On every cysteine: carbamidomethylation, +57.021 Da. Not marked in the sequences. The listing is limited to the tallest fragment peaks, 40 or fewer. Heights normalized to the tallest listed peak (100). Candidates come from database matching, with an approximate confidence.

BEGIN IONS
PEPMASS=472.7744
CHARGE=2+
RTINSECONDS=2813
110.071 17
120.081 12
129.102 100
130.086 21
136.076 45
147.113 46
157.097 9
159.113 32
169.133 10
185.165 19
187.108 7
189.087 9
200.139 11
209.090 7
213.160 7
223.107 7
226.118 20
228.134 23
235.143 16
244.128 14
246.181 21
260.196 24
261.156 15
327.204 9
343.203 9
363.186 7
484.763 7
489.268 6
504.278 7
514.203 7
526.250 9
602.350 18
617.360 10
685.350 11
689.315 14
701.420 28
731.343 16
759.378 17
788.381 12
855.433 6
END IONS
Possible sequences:
- DKVLNDIK, probability 0.99
Bonds covered: 5 of 7
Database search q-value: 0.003
Peak assignments: 147.113 -> y1, 260.196 -> y2, 489.268 -> y4, 602.350 -> y5, 701.420 -> y6, 244.128 -> b2, 685.350 -> b6, 129.102 -> y1-H2O, 130.086 -> y1-NH3, 226.118 -> b2-H2O, 327.204 -> internal VLN

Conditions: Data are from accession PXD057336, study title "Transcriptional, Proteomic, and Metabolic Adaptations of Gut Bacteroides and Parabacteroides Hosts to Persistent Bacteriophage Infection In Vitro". Protease: trypsin. Data were collected with HCD fragmentation on Orbitrap Exploris 480.